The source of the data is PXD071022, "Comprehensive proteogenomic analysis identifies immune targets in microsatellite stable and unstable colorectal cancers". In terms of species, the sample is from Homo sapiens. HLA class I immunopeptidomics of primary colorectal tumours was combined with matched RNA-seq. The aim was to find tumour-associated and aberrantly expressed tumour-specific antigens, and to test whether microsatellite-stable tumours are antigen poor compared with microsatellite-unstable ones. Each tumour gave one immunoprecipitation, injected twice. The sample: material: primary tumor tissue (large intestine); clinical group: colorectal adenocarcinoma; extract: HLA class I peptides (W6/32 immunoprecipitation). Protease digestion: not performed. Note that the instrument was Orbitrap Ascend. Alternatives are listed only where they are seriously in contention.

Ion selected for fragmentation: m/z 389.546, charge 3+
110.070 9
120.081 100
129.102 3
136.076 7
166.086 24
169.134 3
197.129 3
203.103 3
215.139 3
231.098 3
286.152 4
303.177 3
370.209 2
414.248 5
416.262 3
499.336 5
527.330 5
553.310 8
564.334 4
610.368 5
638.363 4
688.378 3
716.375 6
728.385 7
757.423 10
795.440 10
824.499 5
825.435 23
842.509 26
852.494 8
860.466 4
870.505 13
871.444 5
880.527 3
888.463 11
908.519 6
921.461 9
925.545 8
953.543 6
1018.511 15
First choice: REKLTELMF (prob. 99%)
Molecular formula: C52H87N13O15S
Theoretical neutral mass: 1165.6165 Da
Explained intensity: 57%
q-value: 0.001
What each peak is: [(120.081, "imm. F"), (166.086, "y_1"), (197.129, "LT-18 internal"), (203.103, "TE-28 internal"), (215.139, "LT internal"), (231.098, "TE internal"), (286.152, "b_2"), (370.209, "b_6-18^2"), (414.248, "b_3"), (499.336, "a_4"), (527.330, "b_4"), (610.368, "b_5-18"), (757.423, "b_6"), (842.509, "a_7"), (852.494, "b_7-18"), (870.505, "b_7")]